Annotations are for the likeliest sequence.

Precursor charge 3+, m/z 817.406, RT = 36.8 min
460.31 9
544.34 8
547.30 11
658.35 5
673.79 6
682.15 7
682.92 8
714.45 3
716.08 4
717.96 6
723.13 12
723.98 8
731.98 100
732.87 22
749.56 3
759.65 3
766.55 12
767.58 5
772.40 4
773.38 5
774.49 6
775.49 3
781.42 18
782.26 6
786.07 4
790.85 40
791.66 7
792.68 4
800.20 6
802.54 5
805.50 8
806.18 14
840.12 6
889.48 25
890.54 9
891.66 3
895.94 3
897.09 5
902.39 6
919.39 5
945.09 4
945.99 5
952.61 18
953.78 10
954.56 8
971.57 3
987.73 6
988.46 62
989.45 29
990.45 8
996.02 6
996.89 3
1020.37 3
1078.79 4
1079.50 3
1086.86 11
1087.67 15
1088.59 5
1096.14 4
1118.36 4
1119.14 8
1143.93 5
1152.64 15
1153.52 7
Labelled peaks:
ion	m/z
b13^2	731.98
y9	988.46
y9 isotope	989.45
y8	889.48
b17^2	952.61
b14^2	781.42
b21^2	1152.64
y10	1087.67
y14^2	766.55
y5	547.30
y8 isotope	890.54
y4	460.31
b5 or y10^2	544.34
b8-17	902.39
y15^2	840.12
y7	774.49
y10 isotope	1088.59
b8	919.39
y16^2	897.09
y9-17	971.57
b9	1020.37
y7 isotope	775.49
Peptide: GVNC[Carbamidomethyl]INNFTDNNVVDNLSTVLK
ID confidence: 99%
Mods: carbamidomethylation on C4; Molecular formula: C103H168N30O37S; Theoretical neutral mass: 2449.1907 Da; Share of listed intensity explained: 56%

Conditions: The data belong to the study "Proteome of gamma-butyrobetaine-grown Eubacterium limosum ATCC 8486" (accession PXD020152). The biological material was derived from Eubacterium limosum. Recorded for this sample: strain: ATCC 8486; genome: CP019962.1; material: cells; treatment: gamma-butyrobetaine as growth substrate; dose: 50 mM; medium: defined anaerobic low salt medium. Digestion protease: trypsin. What were the spectra measured on? Orbitrap Fusion. Fragment masses are of low resolution, good to about 0.5 m/z.